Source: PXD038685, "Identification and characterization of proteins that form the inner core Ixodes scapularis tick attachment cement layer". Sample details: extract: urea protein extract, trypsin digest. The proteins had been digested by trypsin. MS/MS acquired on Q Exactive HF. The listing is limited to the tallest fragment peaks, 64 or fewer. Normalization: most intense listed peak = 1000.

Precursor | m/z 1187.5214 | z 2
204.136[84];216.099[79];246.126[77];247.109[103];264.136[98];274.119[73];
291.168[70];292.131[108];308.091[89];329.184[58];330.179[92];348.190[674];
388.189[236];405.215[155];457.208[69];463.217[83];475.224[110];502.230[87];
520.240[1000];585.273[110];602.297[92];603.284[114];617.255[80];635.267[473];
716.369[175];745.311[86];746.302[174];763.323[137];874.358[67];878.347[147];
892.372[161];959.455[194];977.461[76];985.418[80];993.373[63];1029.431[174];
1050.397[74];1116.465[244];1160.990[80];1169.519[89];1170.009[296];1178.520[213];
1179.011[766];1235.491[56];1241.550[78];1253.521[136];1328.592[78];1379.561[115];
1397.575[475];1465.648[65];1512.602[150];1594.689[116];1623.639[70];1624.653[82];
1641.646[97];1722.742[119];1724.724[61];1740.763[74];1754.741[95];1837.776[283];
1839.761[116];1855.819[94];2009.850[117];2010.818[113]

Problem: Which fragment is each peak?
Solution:
* 204.136 = y2
* 763.323 = y8
* 892.372 = y9
* 1029.431 = y10
* 1116.465 = y11
* 1253.521 = y12
* 1397.575 = y14
* 1512.602 = y15
* 1641.646 = y16
* 1754.741 = y17
* 985.418 = y19^2
* 292.131 = b2
* 405.215 = b3
* 977.461 = b8
* 1740.763 = b15
* 617.255 = y7-17
* 745.311 = y8-18
* 746.302 = y8-17
* 874.358 = y9-18
* 1379.561 = y14-18
* 1623.639 = y16-18
* 274.119 = b2-18
* 388.189 = b3-17
* 475.224 = b4-17
* 602.297 = b5-18
* 603.284 = b5-17
* 716.369 = b6-17
* 959.455 = b8-18
* 1241.550 = b11-17
* 1328.592 = b12-17
* 1465.648 = b13-17
* 1594.689 = b14-17
* 1722.742 = b15-18
* 264.136 = a2
* 1178.520 = prec-18^2
* 1179.011 = prec-17^2
* 216.099 = internal SQ
* 329.184 = internal LSQ
* 1624.653 = y16-18+i

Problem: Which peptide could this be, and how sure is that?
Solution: QYLSQLEDGSHSHEESGDGNGK
Conf.: 0.99
Not ruled out: none close

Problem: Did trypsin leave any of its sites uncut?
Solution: None present.